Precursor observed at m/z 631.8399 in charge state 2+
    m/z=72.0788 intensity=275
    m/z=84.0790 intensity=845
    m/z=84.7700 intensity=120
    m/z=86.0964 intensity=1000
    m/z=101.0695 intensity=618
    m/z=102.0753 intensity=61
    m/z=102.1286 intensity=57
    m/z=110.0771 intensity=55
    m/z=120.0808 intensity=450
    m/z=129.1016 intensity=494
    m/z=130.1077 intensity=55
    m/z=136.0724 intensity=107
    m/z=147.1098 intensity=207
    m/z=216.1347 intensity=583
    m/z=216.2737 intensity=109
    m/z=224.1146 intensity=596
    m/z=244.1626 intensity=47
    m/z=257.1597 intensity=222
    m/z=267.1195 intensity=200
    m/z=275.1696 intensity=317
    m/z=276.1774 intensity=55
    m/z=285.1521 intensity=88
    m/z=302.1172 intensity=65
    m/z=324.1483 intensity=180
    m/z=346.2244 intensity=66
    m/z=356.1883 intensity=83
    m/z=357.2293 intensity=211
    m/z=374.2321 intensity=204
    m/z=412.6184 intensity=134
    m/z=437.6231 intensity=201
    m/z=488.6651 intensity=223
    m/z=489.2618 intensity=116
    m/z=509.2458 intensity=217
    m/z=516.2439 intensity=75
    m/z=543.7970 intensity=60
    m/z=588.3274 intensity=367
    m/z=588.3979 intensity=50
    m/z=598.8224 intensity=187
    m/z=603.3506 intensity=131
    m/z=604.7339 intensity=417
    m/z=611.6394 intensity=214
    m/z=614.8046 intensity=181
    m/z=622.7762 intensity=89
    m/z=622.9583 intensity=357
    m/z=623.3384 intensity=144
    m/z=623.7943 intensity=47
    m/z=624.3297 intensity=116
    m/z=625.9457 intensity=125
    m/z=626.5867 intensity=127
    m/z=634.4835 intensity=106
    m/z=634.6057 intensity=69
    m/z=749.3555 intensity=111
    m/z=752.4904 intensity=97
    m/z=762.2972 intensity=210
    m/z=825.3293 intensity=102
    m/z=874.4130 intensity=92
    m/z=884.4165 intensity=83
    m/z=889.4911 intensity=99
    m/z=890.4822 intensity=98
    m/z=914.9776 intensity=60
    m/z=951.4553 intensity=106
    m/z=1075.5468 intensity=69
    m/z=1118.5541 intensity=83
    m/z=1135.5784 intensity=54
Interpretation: KSASTLWDVQK [98%]
Formula: C56H91N15O18
Error: -1.1 ppm
Matched intensity: 46%
Bonds covered: 7 of 10
Protein: L-lactate dehydrogenase (LDHC, A0A5F5PIH4)
Position in protein: 318-328
Precursor neutral mass: 1261.665 Da
Peaks accounted for: 147.1098 y1, 275.1696 y2, 374.2321 y3, 489.2618 y4, 889.4911 y7, 216.1347 b2, 588.3274 b6, 129.1016 y1-H2O, 257.1597 y2-H2O, 356.1883 b4-H2O, 623.3384 parent-NH3++, 516.2439 internal TLWD, 72.0788 V immonium, 84.0790 K-NH3 immonium, 86.0964 L/I immonium, 101.0695 Q immonium

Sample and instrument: Material from Equus caballus was analysed. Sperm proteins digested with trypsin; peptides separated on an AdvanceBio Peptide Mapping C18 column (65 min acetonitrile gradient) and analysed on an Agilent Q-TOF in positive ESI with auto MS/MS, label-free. Sample conditions: material: spermatozoa; method: reversed-phase UHPLC, positive ESI, Q-TOF, auto MS/MS, label-free. Protease used: trypsin. Note that fragmentation was by CID.